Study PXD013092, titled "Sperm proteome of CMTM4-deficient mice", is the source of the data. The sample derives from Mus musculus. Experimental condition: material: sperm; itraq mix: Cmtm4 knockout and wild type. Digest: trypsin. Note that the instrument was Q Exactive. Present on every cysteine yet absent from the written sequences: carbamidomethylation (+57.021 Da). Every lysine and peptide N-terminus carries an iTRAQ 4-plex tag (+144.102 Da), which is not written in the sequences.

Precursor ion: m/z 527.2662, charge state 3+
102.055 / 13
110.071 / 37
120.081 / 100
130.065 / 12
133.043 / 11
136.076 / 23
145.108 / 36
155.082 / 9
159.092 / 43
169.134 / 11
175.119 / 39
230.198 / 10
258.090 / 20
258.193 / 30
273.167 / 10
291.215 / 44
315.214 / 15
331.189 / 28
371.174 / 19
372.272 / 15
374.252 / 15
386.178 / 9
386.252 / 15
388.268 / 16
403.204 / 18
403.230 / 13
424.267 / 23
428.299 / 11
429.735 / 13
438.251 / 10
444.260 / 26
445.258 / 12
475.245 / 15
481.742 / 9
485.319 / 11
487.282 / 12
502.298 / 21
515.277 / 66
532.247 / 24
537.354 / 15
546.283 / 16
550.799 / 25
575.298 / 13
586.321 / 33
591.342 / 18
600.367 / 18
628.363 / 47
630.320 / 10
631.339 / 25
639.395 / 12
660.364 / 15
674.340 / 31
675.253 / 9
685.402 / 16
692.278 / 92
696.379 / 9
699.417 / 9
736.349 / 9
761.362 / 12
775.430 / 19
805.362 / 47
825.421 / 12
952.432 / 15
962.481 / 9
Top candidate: LPCIFICENNR (0.99)
Molecular formula: C65[13C]3H110N19[15N]O19S2 | Share of listed intensity explained: 45% | Cleavages seen: 8 of 10 | Protein: Pyruvate dehydrogenase E1 component subunit alpha, somatic form, mitochondrial (Pdha1, P35486) | Organism: Mus musculus | Neutral mass: 1578.777 Da
Labelled peaks:
* 102.06 = imm. E
* 120.08 = imm. F
* 133.04 = imm. C(cam)
* 145.11 = tag ion
* 175.12 = y_1
* 230.20 = a_1
* 258.19 = b_1
* 371.17 = int. PCI
* 386.18 = y_3-NH3
* 403.20 = y_3
* 487.28 = a_3
* 515.28 = b_3
* 532.25 = y_4
* 600.37 = a_4
* 628.36 = b_4
* 675.25 = y_5-NH3
* 692.28 = y_5
* 775.43 = b_5
* 805.36 = y_6
* 952.43 = y_7